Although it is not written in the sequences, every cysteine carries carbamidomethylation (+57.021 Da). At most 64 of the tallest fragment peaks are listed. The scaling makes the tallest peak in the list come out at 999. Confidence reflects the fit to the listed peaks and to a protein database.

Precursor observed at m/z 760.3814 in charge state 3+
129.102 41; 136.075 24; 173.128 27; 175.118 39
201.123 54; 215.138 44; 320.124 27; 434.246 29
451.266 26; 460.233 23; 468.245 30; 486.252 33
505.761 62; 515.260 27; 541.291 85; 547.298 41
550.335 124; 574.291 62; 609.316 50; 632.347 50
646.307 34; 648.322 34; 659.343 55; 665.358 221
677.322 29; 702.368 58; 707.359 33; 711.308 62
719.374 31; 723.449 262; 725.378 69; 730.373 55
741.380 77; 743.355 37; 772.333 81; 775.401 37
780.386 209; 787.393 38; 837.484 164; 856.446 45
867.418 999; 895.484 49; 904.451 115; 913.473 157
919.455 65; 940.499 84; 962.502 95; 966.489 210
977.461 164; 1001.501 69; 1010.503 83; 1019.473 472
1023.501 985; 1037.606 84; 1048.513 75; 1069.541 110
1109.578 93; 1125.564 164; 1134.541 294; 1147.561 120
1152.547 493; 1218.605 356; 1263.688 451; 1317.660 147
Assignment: ELKDKEGLDVEGVSDDVIYR, 0.99
PTMs: none; Formula: C98H159N25O37; Precursor error: -4.6 ppm; Share of listed intensity explained: 50%; Cleavages seen: 10 of 19; Measured neutral mass: 2278.122 Da
Peak labels:
- 136.075: Y immonium
- 175.118: y1
- 215.138: a2
- 434.246: y3-NH3
- 451.266: y3
- 468.245: b4-H2O
- 486.252: b4
- 505.761: b9-H2O++
- 550.335: y4
- 648.322: y5-NH3
- 665.358: y5
- 725.378: b6-H2O
- 741.380: b14-H2O++
- 780.386: y6
- 867.418: y7
- 895.484: b8-H2O
- 966.489: y8
- 1010.503: b9-H2O
- 1023.501: y9
- 1109.578: b10-H2O
- 1134.541: y10-H2O
- 1152.547: y10

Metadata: Sample: Polytomella sp. SAG 198.80. Recorded for this sample: strain: SAG 198.80; material: cells; medium: HBP medium with butyrate (1 gC/L); time: exponential growth phase. The proteins had been digested by trypsin. Instrument for these spectra: Q Exactive HF.